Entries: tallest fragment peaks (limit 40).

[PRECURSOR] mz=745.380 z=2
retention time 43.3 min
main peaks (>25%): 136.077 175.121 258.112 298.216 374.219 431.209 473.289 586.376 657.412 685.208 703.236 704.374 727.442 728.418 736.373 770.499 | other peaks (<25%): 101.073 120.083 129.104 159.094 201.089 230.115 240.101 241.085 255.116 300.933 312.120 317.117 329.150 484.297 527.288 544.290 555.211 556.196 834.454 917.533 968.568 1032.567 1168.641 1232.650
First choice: QEAEDM(+15.99)LAIVAQR
ID confidence: high, 99%
PTMs: oxidation on M6; Chemical formula: C61H104N18O23S; Calculated monoisotopic mass: 1488.7242 Da; Bond coverage: 10 of 12; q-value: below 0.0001; Residues whose order the peaks leave open: Q1-E2, A11-Q12
Ions assigned: {"101.073": "a1", "175.121": "y1", "201.089": "int EA", "230.115": "a2", "240.101": "b2-18", "241.085": "b2-17", "258.112": "b2", "298.216": "int LAI", "312.120": "b3-17", "329.150": "b3", "374.219": "y3", "473.289": "y4", "555.211": "b5-18", "556.196": "b5-17", "586.376": "y5", "657.412": "y6", "703.236": "b6-17", "736.373": "precursor-18^2", "770.499": "y7", "917.533": "y8", "968.568": "y9-64", "1032.567": "y9", "1168.641": "y11-64", "1232.650": "y11"}

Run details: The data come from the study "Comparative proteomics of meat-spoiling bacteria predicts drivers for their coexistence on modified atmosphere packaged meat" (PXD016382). Recorded for this sample: material: bacterial cells; medium: meat simulation medium; time: exponential growth phase. The peptides result from digestion with trypsin. Tandem mass spectra were obtained on Q Exactive HF-X by means of HCD fragmentation.